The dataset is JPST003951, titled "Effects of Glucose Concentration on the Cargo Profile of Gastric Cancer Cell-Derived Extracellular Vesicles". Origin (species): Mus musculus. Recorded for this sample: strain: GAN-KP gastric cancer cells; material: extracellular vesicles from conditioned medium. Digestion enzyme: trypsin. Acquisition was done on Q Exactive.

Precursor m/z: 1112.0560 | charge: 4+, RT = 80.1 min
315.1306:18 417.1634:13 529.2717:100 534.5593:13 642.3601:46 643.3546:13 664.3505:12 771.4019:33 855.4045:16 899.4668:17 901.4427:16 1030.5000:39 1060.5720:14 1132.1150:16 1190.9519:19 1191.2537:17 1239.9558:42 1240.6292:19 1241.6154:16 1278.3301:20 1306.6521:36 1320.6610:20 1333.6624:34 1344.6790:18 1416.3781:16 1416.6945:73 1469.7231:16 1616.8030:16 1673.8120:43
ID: AQDTAELFFEDVRLPANALLGEENKGFYYLMQELPQER, 90%
Error: +5.9 ppm | Bonds covered: 11 of 37 | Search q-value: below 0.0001 | Precursor neutral mass: 4444.195 Da | Residues the ladder does not order: A1-D3, T4-N24, Y29-L30, P35-R38
Peak assignments:
315.1306  b3
417.1634  DTAE internal
529.2717  y4
642.3601  y5
771.4019  y6
899.4668  y7
901.4427  y14^2
1030.5000  y8
1306.6521  y10
1469.7231  y11
1616.8030  y12
1673.8120  y13